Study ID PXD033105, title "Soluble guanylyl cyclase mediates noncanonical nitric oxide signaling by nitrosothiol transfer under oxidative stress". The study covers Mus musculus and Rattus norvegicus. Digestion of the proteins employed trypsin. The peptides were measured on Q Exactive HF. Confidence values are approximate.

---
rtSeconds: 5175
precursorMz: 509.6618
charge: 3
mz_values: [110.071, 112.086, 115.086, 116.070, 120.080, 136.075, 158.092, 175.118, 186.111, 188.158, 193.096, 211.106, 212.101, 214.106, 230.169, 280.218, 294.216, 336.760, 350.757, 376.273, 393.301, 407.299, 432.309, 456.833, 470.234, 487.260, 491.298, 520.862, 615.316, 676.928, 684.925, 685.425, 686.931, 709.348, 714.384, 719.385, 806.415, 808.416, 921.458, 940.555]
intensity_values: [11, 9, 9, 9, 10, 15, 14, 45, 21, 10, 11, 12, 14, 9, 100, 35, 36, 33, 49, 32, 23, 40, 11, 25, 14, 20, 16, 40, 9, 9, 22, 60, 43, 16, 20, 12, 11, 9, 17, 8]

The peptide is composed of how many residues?
Its length is 9 residues.

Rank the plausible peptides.
  (tmt)-K(tmt)LIVQPNTR - 0.99

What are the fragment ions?
whole tag (230.169) | b2 2+ (350.757) | y1 (175.118) | b3 2+ (407.299) | b5 2+ (520.862) | b1 2+ (294.216) | b4 2+ (456.833) | y6 (714.384) | y4 (487.260) | y4-NH3 (470.234) | y1-NH3 (158.092) | immonium R-NH3 (112.086) | y5 (615.316) | b8 2+ (676.928) | y8 (940.555)

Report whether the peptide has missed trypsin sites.
1, located after K1.

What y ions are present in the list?
y1, y4, y5, y6 and y8.

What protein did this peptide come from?
Dipeptidyl peptidase 3 (Dpp3, Q99KK7, Mus musculus), residues 670 to 678 (shared; other genes: 3).

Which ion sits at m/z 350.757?
At m/z 350.757 the ion is b2 2+, which denotes the first 2 residues (KL), charge 2+.